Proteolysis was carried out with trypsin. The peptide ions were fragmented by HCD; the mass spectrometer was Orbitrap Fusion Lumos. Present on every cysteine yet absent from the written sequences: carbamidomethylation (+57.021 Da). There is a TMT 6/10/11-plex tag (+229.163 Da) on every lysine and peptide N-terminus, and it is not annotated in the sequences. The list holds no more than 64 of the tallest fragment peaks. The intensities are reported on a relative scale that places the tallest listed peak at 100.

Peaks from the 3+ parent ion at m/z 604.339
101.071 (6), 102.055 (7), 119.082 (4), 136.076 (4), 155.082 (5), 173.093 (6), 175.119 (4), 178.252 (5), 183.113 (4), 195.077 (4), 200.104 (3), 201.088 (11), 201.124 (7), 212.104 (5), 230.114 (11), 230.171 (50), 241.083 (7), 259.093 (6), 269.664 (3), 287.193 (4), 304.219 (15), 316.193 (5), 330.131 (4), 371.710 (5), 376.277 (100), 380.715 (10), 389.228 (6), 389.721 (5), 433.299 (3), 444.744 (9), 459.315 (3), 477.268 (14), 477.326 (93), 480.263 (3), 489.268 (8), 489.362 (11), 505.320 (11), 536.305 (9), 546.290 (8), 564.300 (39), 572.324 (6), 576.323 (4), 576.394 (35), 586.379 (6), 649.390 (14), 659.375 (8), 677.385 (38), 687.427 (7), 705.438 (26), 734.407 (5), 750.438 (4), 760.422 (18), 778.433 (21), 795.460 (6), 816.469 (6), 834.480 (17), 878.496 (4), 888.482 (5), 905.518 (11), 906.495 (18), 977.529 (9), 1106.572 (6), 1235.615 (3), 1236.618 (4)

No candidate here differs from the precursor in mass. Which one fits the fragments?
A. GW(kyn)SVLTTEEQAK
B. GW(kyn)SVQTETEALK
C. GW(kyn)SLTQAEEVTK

Answer: C

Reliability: highly likely
Marked peaks: 376.277 -> y1 | 477.326 -> y2 | 230.171 -> cleaved tag | 564.300 -> b3 | 677.385 -> b4 | 576.394 -> y3 | 705.438 -> y4 | 778.433 -> b5 | 760.422 -> b5-H2O | 906.495 -> b6 | 834.480 -> y5 | 477.268 -> b2 | 649.390 -> a4 | 230.114 -> int TQ | 905.518 -> y6 | 201.088 -> int AE | 444.744 -> y6-NH3^2 | 536.305 -> a3 | 977.529 -> b7 | 659.375 -> b4-H2O | 546.290 -> b3-H2O | 241.083 -> int EE-H2O | 102.055 -> E immonium | 201.124 -> int SL | 687.427 -> y4-H2O | 259.093 -> int EE | 1106.572 -> b8 | 816.469 -> y5-H2O | 101.071 -> Q immonium | 173.093 -> int AE-CO | 212.104 -> int TQ-H2O | 888.482 -> b6-H2O | 750.438 -> a5 | 1236.618 -> b9 iso1 | 878.496 -> a6 | 287.193 -> b1 | 330.131 -> int AEE | 183.113 -> int SL-H2O | 1235.615 -> b9 | 459.315 -> y2-H2O | 200.104 -> int QA